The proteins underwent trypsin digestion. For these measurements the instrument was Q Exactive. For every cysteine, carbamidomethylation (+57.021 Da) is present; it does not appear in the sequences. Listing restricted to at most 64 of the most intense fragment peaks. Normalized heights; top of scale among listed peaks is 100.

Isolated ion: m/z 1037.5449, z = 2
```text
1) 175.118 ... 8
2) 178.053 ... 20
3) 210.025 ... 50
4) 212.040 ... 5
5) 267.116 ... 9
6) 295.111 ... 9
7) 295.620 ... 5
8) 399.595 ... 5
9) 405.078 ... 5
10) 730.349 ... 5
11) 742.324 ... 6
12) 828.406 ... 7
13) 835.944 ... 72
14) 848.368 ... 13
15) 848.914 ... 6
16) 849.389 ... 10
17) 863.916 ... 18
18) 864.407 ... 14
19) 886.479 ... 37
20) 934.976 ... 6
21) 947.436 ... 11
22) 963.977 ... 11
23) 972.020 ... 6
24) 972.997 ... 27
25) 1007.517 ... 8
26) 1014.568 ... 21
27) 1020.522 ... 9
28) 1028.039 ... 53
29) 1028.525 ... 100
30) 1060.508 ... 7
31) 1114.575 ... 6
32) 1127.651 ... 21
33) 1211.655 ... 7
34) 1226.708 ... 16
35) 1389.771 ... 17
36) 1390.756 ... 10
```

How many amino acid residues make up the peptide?
Number of residues: 17.

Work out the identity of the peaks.
175.118,y1
886.479,y8
1014.568,y9
1127.651,y10
1226.708,y11
1389.771,y12
972.020,y16^2+
295.111,b2
848.368,b6
947.436,b7
1060.508,b8
267.116,a2
1028.525,prec-H2O^2+

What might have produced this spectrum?
1. MYFDKYVLKPATEGKQR - 0.99

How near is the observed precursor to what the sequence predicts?
The mass error is +1.7 ppm, as the calculated m/z is 1037.5431.

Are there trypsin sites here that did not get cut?
The missed-cleavage count is 2, with no cut after K5 and K15.